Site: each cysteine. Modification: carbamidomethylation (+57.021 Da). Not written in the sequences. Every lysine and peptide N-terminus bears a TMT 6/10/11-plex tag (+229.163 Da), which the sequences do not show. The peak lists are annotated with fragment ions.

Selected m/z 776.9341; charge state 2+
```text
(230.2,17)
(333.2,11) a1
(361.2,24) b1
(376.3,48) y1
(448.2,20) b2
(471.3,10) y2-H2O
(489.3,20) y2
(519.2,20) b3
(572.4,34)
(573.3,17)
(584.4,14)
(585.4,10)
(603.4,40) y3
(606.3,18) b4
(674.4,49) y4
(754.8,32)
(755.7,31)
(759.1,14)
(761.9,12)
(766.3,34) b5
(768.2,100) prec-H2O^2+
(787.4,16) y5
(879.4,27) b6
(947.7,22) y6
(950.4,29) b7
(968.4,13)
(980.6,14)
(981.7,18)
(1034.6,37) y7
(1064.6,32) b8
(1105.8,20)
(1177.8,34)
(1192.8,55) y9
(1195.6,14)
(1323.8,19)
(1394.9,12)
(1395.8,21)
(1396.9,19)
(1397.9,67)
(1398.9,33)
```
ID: MSASCLANLK
Match probability: 99%
Elemental formula: C60[13C]8H119N15[15N]2O19S2
Error: +1.1 ppm
Source protein: E3 ubiquitin-protein ligase (PAPYR_5673, A0ABQ8UGX6)
Position in protein: 455-464
Observed mass: 1551.854 Da
Order taken from the database: none

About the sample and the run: Species: Paratrimastix pyriformis. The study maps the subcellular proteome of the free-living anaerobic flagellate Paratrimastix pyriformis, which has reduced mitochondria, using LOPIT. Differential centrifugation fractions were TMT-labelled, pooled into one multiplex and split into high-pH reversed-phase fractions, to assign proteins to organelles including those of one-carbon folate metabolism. Conditions of this sample: material: cells; tmt channels: differential centrifugation subcellular fractions (LOPIT). Digestion enzyme: trypsin. How were the spectra acquired? On Orbitrap Fusion, using CID. Expect fragment mass errors of up to 0.5 m/z.